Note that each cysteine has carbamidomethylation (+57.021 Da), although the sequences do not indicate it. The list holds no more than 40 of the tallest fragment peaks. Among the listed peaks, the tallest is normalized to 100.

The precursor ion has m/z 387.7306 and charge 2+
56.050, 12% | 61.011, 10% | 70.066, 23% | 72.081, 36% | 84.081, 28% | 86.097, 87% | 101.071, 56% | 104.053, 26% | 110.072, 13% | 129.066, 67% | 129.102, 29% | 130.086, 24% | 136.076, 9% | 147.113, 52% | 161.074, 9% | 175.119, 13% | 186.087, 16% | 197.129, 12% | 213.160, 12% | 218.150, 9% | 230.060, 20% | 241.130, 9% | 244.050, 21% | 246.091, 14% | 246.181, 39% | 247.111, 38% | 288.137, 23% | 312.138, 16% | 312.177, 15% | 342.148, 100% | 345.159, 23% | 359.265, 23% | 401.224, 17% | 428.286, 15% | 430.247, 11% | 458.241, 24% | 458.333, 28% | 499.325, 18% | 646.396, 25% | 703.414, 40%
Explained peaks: 147.113 y1 +K, 246.181 y2 +V, 359.265 y3 +L, 458.333 y4 +V, 646.396 y6 +GM, 703.414 y7 +G, 129.066 b2 +AG, 186.087 b3 +G, 129.102 y1-H2O, 130.086 y1-NH3, 101.071 a2, 213.160 internal VL, 246.091 internal GGM, 288.137 internal GMV, 345.159 internal GGMV, 401.224 internal GMVL, 72.081 Imm-V, 84.081 Imm-K-NH3, 86.097 Imm-L/I, 104.053 Imm-M
Proposed peptide: AGGMVLVK
Conf.: 0.99
Chemical formula: C34H63N9O9S
Calculated monoisotopic mass: 773.4469 Da
Precursor mass error: -0.4 ppm
Bonds covered: 7 of 7
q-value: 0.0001
Protein match: SRC kinase signaling inhibitor 1 (Srcin1, Q9QWI6)
Location: 452-459
Residues whose order the peaks leave open: none

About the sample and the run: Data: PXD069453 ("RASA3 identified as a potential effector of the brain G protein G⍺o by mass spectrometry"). Organism(s): Mus musculus. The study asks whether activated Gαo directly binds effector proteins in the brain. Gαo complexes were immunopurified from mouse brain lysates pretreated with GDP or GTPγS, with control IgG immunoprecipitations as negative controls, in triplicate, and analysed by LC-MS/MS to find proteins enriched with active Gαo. Experimental condition: material: whole brain lysate immunoprecipitate; treatment: anti-Gαo IP, GDP; dose: 100 µM nucleotide; extract: gel plug in-gel tryptic digest. Proteolysis: trypsin. Acquired on Q Exactive Plus.